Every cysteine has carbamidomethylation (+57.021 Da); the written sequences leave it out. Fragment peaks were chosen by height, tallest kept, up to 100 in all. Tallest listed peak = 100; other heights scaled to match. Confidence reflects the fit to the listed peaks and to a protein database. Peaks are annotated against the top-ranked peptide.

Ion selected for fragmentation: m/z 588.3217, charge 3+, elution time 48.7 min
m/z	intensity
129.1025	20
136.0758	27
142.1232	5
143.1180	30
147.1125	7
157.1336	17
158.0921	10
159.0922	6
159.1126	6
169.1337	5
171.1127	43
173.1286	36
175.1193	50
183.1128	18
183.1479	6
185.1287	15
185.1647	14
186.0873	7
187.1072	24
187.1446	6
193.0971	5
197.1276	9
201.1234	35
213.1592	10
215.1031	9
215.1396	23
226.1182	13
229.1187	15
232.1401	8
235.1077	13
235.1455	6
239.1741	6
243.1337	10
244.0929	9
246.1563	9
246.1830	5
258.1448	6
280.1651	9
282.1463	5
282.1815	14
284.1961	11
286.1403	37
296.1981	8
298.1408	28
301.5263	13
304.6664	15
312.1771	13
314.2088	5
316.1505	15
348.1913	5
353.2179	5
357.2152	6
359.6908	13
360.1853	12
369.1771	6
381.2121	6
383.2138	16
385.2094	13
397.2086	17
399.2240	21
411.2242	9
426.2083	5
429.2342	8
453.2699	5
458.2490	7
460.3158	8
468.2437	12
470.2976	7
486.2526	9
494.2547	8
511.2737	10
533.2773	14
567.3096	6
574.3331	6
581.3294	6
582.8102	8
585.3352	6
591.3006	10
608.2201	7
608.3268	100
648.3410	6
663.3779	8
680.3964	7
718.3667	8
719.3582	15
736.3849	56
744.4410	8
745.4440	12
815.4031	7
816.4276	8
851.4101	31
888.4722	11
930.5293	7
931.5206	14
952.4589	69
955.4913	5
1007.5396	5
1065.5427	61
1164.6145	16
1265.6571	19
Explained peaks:
y1+: 175.1193
y2+: 312.1771
y3+: 383.2138
y4+: 511.2737
y5+: 608.3268
y5++: 304.6664
y6+: 736.3849
y7+: 851.4101
y7++: 426.2083
y8+: 952.4589
y9+: 1065.5427
y9++: 533.2773
y10+: 1164.6145
y10++: 582.8102
y11+: 1265.6571
b2+: 171.1127
b3+: 284.1961
b4+: 399.2240
y1-NH3+: 158.0921
y5-NH3+: 591.3006
y6-NH3+: 719.3582
y6-NH3++: 360.1853
y15-H2O++: 816.4276
b4-H2O+: 381.2121
b6-H2O+: 581.3294
b7-H2O+: 680.3964
a2+: 143.1180
internal VT-CO: 173.1286
internal VT-H2O: 183.1128
internal VL-CO: 185.1647
internal DV-CO: 187.1072
internal LT-CO: 187.1446
internal LT-H2O: 197.1276
internal VT: 201.1234
internal VL: 213.1592
internal DV: 215.1031
internal LT: 215.1396
internal QP: 226.1182
internal LD: 229.1187
internal DQ: 244.0929
internal GLD: 286.1403
internal TVL-H2O: 296.1981
internal DVT-H2O: 298.1408
internal TVL: 314.2088
internal DVT: 316.1505
internal GLDV: 385.2094
internal LDVT: 429.2342
Putative peptide: LGLDVTVLTDQPQAHR
P(correct): 99%
Molecular formula: C76H127N23O25; Calculated monoisotopic mass: 1761.9373 Da; Share of listed intensity explained: 68%; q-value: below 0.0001; Precursor neutral mass: 1761.943 Da; Order not fixed by the main ion series: L1-G2

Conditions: Sample species: Streptomyces peucetius subsp. caesius. Digest: trypsin. Peptides were fragmented with HCD and the spectra were recorded on Q Exactive HF.